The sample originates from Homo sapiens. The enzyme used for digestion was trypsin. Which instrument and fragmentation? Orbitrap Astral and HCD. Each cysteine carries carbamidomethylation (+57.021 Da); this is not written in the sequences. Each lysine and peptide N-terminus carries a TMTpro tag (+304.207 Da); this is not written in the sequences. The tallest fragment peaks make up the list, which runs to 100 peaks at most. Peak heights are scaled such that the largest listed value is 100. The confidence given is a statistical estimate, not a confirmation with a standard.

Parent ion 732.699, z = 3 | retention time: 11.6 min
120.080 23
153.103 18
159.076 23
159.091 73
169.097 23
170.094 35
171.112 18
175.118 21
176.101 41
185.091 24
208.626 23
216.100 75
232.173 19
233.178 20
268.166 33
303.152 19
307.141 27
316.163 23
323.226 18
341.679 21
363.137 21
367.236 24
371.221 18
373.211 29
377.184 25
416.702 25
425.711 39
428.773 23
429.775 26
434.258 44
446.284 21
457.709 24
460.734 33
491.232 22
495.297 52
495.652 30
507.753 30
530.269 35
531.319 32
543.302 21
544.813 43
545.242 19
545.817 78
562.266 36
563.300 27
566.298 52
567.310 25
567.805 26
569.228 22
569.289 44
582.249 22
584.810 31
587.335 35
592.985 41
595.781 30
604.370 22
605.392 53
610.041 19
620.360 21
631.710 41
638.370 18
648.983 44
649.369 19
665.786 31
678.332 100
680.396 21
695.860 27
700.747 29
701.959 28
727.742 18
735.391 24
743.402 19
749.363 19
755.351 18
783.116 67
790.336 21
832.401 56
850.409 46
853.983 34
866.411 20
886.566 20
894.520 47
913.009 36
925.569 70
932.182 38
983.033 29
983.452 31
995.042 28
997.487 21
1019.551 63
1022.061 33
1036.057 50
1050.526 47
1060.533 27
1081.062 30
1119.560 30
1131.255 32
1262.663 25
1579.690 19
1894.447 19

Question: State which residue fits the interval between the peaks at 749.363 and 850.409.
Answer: A residue mass of 101.048, that of threonine (T), matches the observed gap of 101.046.

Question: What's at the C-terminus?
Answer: Arginine (R)

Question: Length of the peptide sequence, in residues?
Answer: It has 18 residues.

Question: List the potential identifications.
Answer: EEDATLSSPAVVMPTMGR[+0.9840] (strong)

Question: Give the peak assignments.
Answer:
mz,ion
159.076,y(1)-NH3
176.101,y(1)
216.100,y(2)-NH3
434.258,b(1)
530.269,y(10)^2
545.242,y(5)-NH3
562.266,y(5)
563.300,b(2)
678.332,b(3)
749.363,b(4)
832.401,b(5)-H2O
850.409,b(5)
1050.526,b(7)
1119.560,b(8)-H2O

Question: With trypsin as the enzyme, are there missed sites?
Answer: No, none.

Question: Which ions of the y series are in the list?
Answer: y1, y5 and y10.